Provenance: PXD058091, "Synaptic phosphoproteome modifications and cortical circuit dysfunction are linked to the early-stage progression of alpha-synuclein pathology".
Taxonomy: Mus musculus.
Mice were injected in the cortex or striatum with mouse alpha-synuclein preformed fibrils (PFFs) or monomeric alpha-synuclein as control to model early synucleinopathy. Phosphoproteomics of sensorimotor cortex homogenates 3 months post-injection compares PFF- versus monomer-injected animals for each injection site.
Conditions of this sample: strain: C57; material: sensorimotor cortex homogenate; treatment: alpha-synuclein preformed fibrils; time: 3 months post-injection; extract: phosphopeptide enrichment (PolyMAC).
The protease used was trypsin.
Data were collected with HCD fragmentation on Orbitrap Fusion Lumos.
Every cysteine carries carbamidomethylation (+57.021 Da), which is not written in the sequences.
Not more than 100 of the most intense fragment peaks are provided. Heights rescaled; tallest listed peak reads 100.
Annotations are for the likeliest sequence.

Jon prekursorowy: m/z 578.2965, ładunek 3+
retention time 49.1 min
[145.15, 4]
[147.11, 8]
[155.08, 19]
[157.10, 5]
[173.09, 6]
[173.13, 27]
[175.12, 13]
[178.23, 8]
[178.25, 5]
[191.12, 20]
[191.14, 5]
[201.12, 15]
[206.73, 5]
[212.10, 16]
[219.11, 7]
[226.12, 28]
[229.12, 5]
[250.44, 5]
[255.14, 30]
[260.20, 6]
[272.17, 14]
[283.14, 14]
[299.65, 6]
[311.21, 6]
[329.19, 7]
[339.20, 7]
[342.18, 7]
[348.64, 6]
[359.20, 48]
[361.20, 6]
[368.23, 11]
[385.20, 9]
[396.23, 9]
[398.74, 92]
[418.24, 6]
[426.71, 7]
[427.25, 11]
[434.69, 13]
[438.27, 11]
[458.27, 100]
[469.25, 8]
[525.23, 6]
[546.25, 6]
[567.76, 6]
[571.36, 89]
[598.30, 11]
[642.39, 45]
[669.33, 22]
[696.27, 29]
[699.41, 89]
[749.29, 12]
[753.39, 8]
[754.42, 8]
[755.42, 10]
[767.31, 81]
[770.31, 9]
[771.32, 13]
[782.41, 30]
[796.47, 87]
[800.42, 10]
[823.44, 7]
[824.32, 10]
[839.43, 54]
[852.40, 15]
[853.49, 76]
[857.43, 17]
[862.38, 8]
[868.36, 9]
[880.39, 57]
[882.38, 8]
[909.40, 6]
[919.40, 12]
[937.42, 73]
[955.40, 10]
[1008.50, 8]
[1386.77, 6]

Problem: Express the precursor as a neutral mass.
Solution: M = (m/z − 1.00728) × 3 = 1731.868 Da.

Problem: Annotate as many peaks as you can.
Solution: y1+ at 175.12; y2+ at 272.17; y3+ at 359.20; y4+ at 458.27; y5+ at 571.36; y6+ at 642.39; y7+ at 699.41; y8+ at 796.47; y8++ at 398.74; y9+ at 853.49; y9++ at 427.25; b2+ at 173.09; b3+ at 329.19; b6+ at 696.27; b6++ at 348.64; b7+ at 767.31; b8+ at 880.39; b11++ at 546.25; y2-NH3+ at 255.14; y3-NH3+ at 342.18; y9-H2O++ at 418.24; b2-H2O+ at 155.08; b5-H3PO4+ at 469.25; b6-H3PO4+ at 598.30; b6-H3PO4++ at 299.65; b7-H3PO4+ at 669.33; b7-H2O+ at 749.29; b8-H3PO4+ at 782.41; b8-H2O+ at 862.38; b9-H3PO4+ at 839.43; b9-H2O+ at 919.40; a8+ at 852.40; internal-GPG at 212.10; internal-PGA at 226.12; internal-GPGA at 283.14; internal-ALGP at 339.20; internal-PGALV at 438.27

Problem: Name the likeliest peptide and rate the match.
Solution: ATRS(ph)AEALGPGALVSPR 95%